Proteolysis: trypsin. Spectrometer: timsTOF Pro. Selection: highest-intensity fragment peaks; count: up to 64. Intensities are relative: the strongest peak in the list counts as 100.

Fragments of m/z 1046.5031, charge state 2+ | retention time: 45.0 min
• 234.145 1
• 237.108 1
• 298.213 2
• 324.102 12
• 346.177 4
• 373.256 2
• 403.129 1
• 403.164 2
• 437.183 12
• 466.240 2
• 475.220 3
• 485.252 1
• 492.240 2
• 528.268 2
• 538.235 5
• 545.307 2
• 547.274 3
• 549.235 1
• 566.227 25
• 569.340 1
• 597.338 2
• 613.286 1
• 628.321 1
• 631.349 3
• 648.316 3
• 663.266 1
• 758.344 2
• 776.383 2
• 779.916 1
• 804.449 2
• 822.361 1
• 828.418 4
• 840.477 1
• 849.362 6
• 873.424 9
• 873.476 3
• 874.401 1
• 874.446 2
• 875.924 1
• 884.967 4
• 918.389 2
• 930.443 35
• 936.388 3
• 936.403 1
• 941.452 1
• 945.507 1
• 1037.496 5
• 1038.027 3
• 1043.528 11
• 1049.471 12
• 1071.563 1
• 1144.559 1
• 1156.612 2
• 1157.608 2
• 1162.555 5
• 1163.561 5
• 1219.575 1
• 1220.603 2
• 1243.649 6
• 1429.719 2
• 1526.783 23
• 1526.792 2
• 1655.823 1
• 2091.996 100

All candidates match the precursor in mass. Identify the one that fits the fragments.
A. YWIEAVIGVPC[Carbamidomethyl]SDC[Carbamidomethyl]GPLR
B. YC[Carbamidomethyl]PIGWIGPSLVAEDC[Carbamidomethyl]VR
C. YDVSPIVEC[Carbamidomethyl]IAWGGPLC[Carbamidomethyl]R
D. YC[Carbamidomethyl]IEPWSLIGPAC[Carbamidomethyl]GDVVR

The answer is D.

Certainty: 0.99
Peak assignments: 2092.00 (p), 930.44 (y9), 566.23 (b4), 1526.78 (y14), 1049.47 (b8), 324.10 (b2), 437.18 (b3), 1043.53 (y10), 873.42 (y8), 1243.65 (y12), 849.36 (b6), 538.24 (a4), 1037.50 (p-H2O 2+), 1163.56 (b9 13C), 1162.56 (b9), 828.42 (y15 2+), 884.97 (y16 2+), 936.39 (b7), 545.31 (y5), 1157.61 (y11 13C), 373.26 (y3), 597.34 (PWSLI internal), 403.16 (C[Carbamidomethyl]IE internal), 918.39 (b7-H2O), 1156.61 (y11), 1429.72 (y13), 776.38 (y7), 528.27 (y5-NH3), 1219.58 (b10), 1144.56 (b9-H2O), 1655.82 (y15)